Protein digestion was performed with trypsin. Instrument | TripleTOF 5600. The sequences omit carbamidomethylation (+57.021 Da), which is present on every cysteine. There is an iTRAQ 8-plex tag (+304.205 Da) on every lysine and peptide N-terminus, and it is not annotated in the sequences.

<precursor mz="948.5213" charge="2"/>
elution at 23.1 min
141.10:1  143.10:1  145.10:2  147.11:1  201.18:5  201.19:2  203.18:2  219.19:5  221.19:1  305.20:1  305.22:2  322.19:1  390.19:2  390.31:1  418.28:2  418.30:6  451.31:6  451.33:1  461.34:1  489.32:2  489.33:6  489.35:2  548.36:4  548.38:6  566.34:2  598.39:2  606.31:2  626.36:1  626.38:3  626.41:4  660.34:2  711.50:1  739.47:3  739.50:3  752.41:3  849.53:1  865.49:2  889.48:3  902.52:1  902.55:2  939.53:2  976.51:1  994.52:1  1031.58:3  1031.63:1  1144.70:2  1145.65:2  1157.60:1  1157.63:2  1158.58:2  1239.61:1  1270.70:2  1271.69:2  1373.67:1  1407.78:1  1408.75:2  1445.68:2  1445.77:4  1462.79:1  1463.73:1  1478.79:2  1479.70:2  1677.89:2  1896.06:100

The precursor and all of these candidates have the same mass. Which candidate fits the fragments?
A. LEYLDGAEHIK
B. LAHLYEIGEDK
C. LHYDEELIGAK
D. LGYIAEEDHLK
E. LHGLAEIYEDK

LAHLYEIGEDK, option B.

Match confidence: 0.99
Annotated peaks:
ion	m/z
int(AHL)	322.19
a1	390.31
b1	418.30
y1	451.31
a2	461.34
b2	489.33
y2-H2O	548.36
y2	566.34
a3	598.39
b3	626.38
b4	739.47
y4	752.41
y5	865.49
b5	902.55
p-H2O 2+	939.53
y6-H2O	976.51
y6	994.52
b6	1031.58
b7	1144.70
y7	1157.60
y8	1270.70
y8 isotope	1271.69
y9	1407.78
b10	1445.77
y10	1478.79
p	1896.06
Probably mixed in: GEDLGLSSGSSGQWNSQSTLPK [z=3] - y2 548.38, b3 606.31, y5 849.53, b6 889.48, b13 1479.70